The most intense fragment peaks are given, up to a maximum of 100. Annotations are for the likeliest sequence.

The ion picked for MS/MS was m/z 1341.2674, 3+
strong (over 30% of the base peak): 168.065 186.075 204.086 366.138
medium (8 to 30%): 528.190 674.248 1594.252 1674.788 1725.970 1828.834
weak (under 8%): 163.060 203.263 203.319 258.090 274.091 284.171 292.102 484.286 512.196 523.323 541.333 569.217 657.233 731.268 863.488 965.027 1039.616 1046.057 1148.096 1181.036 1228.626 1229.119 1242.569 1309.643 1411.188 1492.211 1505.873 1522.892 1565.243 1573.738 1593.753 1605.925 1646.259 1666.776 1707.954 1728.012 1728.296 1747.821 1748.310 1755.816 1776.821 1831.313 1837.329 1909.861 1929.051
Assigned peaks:
y2 +HK: 284.171
y4 +SI: 484.286
b6: 541.333
b11: 1039.616
b6-H2O: 523.323
HexNAc-2H2O: 168.065
HexNAc-H2O: 186.075
HexNAc: 204.086
HexHexNAc: 366.138
HexHexNAcFuc: 512.196
Hex2HexNAc: 528.190
Y1(2+): 863.488
Y2(2+): 965.027
Y3(2+): 1046.057
Y0: 1522.892
Y1: 1725.970
Y2: 1929.051
Possible peptides:
  VVTVAALGTNISIHK carrying about 2499 Da of N-glycan of unsettled composition (90%)
Observed mass: 4020.780 Da

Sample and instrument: Enzyme: trypsin. Peptides were fragmented with HCD.